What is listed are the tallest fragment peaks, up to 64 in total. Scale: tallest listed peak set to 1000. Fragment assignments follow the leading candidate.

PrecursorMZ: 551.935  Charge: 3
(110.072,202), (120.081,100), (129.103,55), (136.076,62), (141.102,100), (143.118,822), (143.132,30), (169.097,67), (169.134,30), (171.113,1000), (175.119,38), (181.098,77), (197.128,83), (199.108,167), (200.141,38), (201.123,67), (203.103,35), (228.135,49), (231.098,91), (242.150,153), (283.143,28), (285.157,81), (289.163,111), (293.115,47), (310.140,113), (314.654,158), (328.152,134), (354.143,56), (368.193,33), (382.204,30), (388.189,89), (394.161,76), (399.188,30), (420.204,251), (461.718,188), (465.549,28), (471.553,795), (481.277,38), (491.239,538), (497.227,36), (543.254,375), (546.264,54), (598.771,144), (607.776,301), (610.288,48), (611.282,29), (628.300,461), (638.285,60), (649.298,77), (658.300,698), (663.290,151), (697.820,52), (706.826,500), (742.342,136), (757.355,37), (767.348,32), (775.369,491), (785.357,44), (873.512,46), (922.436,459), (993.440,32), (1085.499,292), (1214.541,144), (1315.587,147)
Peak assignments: 175.119: y1, 289.163: y3, 420.204: y4, 491.239: y5, 628.300: y6, 314.654: y6++, 775.369: y7, 388.189: y7++, 922.436: y8, 461.718: y8++, 1085.499: y9, 543.254: y9++, 1214.541: y10, 607.776: y10++, 1315.587: y11, 658.300: y11++, 706.826: y12++, 471.553: y12+++, 742.342: y13++, 171.113: b2, 242.150: b3, 598.771: y10-H2O++, 649.298: y11-H2O++, 697.820: y12-H2O++, 143.118: a2, 546.264: prec-NH3+++, 141.102: int AP-CO, 169.097: int AP, 181.098: int PT-H2O, 199.108: int PT, 203.103: int TE-CO, 231.098: int TE, 293.115: int EY, 310.140: int PTE-H2O, 328.152: int PTE, 394.161: int TEY, 399.188: int APTE, 638.285: int PTEYF, 785.357: int PTEYFF, 110.072: immonium H, 120.081: immonium F, 136.076: immonium Y
Call: GLAPTEYFFHAMGGR
Assignment confidence: firm
Elemental formula: C76H108N20O20S
Calculated mass: 1652.7769 Da
Bond coverage: 12 of 14
Observed mass: 1652.783 Da

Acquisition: The study's record names Nitratidesulfovibrio vulgaris str. Hildenborough and Methanococcus maripaludis S2. Conditions of this sample: treatment: monoculture; material: whole cells; medium: CCMA medium, anaerobic, 37 °C; time: stationary phase. The proteins underwent trypsin digestion. Tandem mass spectra were obtained on Orbitrap Exploris 480 by means of HCD fragmentation.